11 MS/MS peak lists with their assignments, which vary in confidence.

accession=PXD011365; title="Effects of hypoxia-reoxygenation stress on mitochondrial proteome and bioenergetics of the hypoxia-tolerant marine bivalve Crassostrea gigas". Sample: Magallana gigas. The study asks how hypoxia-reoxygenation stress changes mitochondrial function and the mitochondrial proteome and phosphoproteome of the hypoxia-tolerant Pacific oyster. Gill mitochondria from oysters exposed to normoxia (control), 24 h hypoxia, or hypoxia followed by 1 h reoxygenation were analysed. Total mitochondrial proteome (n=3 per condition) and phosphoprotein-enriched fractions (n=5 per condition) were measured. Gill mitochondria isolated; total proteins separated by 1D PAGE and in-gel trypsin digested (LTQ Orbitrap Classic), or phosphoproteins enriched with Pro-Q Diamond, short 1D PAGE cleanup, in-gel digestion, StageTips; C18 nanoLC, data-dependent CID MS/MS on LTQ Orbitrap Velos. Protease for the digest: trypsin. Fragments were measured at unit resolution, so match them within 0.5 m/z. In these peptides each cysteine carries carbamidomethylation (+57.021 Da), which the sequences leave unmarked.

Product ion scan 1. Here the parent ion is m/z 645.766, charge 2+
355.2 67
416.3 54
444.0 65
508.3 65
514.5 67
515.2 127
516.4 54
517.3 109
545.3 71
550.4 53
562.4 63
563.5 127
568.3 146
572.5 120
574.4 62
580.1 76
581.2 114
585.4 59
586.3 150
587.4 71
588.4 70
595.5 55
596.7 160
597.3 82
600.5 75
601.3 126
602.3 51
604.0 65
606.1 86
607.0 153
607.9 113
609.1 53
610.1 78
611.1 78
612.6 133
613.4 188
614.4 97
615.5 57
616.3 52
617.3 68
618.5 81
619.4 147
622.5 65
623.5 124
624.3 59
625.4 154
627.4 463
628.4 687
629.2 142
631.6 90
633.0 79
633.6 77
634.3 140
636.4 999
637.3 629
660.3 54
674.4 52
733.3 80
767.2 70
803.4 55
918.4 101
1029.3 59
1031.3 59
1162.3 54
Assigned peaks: none
Rank 1: no reliable match

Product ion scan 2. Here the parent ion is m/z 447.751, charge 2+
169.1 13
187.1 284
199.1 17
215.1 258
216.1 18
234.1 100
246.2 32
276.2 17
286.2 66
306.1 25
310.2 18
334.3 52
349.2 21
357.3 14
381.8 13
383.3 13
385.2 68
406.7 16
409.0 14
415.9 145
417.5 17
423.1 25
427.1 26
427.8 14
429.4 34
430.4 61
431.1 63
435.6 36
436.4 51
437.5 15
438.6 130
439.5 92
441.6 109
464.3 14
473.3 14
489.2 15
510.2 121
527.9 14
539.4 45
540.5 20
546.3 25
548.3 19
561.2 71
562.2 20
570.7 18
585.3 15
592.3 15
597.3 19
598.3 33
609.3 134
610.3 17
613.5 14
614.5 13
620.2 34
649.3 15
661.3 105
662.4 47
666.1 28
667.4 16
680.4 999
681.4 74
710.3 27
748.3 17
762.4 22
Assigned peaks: a2 187.1, b2 215.1, b3 286.2, b4 385.2, y3 423.1, prec-H2O^2 438.6, y4 510.2, y5 609.3, y5 iso1 610.3, y6 680.4, y6 iso1 681.4, y7-NH3 762.4
Rank 1: DVAVSLYK
P(correct): 95%
Could also be: none close

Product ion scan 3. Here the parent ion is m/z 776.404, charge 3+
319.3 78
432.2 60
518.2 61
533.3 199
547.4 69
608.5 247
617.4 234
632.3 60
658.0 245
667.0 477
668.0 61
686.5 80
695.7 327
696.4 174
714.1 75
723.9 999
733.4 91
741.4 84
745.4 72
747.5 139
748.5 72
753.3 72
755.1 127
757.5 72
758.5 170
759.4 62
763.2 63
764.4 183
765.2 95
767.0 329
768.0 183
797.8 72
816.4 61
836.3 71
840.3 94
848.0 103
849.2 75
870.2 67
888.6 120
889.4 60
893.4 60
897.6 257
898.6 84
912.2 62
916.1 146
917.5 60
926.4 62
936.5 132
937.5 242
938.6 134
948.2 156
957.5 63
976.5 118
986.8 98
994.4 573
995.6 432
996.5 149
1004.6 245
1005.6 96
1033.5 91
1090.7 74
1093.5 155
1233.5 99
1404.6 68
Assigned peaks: none
Rank 1: no reliable match

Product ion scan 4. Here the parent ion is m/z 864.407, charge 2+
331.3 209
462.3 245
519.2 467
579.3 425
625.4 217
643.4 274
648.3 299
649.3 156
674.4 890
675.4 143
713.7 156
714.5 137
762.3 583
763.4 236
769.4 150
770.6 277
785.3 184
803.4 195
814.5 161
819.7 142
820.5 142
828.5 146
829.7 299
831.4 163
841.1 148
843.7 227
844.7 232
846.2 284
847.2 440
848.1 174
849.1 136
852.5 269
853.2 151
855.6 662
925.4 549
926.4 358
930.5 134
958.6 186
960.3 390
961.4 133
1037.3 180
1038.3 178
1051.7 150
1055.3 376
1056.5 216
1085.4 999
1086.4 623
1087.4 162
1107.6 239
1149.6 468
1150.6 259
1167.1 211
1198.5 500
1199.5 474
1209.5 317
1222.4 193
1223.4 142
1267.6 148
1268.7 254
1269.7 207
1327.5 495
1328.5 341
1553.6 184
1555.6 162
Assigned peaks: none
Rank 1: no reliable match

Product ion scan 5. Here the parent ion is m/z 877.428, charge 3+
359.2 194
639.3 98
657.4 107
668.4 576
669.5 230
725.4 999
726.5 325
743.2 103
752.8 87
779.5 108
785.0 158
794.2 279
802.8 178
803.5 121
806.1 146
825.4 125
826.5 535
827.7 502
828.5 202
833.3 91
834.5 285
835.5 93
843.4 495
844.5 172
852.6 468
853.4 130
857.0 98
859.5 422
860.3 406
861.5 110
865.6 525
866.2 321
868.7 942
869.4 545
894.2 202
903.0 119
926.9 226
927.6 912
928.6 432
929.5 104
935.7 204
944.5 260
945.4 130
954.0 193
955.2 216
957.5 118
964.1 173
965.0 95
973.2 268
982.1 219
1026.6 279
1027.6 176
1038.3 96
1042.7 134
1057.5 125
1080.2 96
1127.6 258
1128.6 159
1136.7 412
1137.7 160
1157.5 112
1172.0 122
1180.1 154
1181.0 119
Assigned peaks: none
Rank 1: unidentified

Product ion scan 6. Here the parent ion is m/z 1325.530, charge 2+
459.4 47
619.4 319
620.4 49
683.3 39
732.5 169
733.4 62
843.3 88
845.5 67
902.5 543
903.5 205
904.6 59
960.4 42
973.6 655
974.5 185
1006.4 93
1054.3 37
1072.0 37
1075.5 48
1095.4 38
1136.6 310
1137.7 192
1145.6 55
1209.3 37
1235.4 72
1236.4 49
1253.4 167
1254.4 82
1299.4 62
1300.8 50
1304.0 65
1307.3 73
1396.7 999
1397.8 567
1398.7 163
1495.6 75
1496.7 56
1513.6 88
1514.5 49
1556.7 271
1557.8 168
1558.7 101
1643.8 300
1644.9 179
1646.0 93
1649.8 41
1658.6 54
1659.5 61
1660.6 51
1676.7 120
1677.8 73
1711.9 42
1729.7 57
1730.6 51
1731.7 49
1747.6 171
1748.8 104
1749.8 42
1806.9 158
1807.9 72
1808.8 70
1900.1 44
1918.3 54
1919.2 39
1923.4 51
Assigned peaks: none
Rank 1: no peptide assigned

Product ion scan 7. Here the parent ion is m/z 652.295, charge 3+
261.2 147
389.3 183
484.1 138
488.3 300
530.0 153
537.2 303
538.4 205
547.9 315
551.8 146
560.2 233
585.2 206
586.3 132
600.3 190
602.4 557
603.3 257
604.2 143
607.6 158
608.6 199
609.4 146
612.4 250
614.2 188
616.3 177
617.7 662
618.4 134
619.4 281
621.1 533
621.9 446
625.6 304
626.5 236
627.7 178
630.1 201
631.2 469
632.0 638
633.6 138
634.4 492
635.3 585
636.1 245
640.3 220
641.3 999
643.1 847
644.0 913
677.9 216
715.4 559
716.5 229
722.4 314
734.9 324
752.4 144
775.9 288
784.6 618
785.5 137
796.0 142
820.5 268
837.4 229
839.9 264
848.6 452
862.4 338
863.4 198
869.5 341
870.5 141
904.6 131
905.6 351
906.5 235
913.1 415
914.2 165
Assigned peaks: none
Rank 1: none found

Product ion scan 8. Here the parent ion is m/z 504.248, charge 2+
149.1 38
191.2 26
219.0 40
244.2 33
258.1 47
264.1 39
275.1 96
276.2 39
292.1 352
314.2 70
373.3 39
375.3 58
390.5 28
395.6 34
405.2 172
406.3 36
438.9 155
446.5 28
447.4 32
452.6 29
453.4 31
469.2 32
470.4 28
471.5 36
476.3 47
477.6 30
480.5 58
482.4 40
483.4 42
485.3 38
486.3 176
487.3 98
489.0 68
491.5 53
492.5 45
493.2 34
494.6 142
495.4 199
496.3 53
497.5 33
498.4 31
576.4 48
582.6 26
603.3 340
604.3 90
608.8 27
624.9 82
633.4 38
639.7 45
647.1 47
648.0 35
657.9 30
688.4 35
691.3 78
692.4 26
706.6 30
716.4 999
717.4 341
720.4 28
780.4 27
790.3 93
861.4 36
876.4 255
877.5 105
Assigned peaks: y2-H2O 258.1, a2 264.1, b2-NH3 275.1, y2 276.2, b2 292.1, y3 375.3, b3 405.2, b3 iso1 406.3, y7^2 438.9, y4-H2O or b4-H2O 486.3, prec-H2O^2 495.4, y5 603.3, y5 iso1 604.3, b5 633.4, y6 716.4, y6 iso1 717.4, b7 861.4, y7 876.4, y7 iso1 877.5
Rank 1: MCLVEVEK
P(correct): 90%
Could also be: none close

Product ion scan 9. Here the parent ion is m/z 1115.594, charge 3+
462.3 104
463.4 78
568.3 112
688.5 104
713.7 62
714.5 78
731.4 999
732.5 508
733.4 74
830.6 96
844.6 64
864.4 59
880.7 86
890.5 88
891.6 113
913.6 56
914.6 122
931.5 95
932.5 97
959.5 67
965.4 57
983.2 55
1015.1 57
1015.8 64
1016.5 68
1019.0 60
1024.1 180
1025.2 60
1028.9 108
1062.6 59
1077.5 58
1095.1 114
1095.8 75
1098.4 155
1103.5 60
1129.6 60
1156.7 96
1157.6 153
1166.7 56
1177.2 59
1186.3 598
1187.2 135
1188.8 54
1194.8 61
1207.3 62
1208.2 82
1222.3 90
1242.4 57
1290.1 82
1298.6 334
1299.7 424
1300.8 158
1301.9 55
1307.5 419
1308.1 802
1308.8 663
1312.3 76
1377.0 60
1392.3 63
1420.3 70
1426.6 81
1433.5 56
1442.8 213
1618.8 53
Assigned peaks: none
Rank 1: unassigned

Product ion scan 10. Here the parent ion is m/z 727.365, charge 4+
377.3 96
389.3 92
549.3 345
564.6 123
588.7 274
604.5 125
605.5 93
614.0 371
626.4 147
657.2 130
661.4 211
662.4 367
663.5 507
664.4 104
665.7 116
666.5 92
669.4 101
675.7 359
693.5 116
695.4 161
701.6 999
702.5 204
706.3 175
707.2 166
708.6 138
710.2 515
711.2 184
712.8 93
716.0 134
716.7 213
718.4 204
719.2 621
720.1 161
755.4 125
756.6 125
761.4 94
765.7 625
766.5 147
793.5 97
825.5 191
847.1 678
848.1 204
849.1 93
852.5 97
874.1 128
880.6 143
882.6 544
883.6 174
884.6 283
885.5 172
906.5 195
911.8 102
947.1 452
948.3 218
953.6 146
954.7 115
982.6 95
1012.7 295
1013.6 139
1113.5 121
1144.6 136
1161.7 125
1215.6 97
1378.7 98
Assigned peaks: none
Rank 1: unknown

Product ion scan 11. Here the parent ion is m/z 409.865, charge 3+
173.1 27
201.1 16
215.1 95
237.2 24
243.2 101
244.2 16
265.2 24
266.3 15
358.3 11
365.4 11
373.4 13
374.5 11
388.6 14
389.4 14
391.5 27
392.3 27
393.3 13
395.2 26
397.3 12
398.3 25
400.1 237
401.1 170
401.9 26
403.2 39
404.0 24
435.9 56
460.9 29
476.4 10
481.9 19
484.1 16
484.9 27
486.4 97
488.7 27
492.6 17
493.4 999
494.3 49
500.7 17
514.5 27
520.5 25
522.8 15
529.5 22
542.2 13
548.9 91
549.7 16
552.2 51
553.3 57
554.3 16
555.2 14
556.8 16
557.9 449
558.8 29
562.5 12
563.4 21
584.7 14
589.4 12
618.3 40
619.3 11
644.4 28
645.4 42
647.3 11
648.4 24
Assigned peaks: none
Rank 1: no reliable match